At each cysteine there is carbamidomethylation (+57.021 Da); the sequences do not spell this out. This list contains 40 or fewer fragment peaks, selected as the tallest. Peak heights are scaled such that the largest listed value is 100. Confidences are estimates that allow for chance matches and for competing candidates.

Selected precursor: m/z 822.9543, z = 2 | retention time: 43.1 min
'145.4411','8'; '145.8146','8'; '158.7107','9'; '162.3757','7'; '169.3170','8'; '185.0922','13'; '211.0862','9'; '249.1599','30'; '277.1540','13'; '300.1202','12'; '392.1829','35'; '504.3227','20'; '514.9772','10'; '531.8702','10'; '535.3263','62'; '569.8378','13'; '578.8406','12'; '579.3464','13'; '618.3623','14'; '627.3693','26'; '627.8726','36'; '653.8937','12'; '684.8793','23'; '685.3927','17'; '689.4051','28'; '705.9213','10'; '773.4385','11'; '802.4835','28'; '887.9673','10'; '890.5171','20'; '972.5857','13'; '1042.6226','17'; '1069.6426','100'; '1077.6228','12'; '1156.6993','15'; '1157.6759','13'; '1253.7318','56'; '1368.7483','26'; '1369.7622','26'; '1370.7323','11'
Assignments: y4 (504.3227), y5 (618.3623), y6 (689.4051), y7 (802.4835), y9 (972.5857), y10 (1069.6426), y10 2+ (535.3263), y11 2+ (578.8406), y12 (1253.7318), y12 2+ (627.3693), y13 (1368.7483), y13 2+ (684.8793), b2 (277.1540), b3 (392.1829), y11-H2O 2+ (569.8378), a2 (249.1599), int PS (185.0922), int DPS (300.1202), y11 2+ M+1 (579.3464), y12 2+ M+1 (627.8726), y13 M+1 (1369.7622)
Proposed peptide: LYDPSPGLLANPFLK
Estimated probability: 0.99
Other contenders: n/a
Modified residues: none
Precursor error: +1.1 ppm
Bond coverage: 9 of 14
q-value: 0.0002
From protein: NADH-quinone oxidoreductase (nqo3, A0A0D8FYQ4)
Residues: 748-762
Precursor neutral mass: 1643.894 Da
Order not fixed by the main ion series: L1-Y2, G7-L8, P12-K15

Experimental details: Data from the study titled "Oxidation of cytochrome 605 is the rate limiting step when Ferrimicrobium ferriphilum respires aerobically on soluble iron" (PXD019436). organism=Ferrimicrobium acidiphilum DSM 19497. Sample conditions: strain: DSM 19497; material: cells. Digestion enzyme: trypsin. MS2 spectra: HCD, acquired on Orbitrap Fusion.